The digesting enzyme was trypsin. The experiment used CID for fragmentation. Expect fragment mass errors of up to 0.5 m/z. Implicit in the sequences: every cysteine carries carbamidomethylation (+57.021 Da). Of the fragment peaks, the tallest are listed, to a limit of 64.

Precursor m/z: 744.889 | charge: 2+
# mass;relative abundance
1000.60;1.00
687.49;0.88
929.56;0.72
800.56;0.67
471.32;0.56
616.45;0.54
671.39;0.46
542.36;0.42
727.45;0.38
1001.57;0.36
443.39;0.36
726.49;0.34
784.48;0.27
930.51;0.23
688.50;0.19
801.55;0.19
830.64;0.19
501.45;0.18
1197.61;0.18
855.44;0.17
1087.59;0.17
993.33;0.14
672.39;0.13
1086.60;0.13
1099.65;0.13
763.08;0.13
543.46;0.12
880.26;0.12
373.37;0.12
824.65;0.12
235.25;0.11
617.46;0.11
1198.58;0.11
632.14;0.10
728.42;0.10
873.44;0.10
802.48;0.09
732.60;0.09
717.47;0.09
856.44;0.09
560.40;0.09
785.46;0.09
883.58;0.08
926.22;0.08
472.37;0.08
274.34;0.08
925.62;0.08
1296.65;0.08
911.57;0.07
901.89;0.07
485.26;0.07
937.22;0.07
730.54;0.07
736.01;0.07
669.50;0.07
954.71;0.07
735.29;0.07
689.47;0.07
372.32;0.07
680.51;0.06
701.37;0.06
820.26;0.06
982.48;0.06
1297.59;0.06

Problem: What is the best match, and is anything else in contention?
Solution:
#1 EPYVAELADQVVR (confidence 0.99)

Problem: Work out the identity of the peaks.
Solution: y2 (274.34), b3-18 (372.32), y3 (373.37), b4-18 (471.32), b4-18 isotope (472.37), y4 (501.45), b5-18 (542.36), b5-18 isotope (543.46), b5 (560.40), y5 (616.45), y5 isotope (617.46), y11^2+ (632.14), y6-18 (669.50), b6-18 (671.39), b6-18 isotope (672.39), y12^2+ (680.51), y6 (687.49), y6 isotope (688.50), prec-18^2+ (736.01), b7-18 (784.48), b7-18 isotope (785.46), y7 (800.56), y7 isotope (801.55), b8-18 (855.44), b8-18 isotope (856.44), b8 (873.44), y8-18 (911.57), y8 (929.56), y8 isotope (930.51), y9-18 (982.48), y9 (1000.60), y9 isotope (1001.57), y10 (1099.65), b11-18 (1197.61), b11-18 isotope (1198.58), b12-18 (1296.65), b12-18 isotope (1297.59)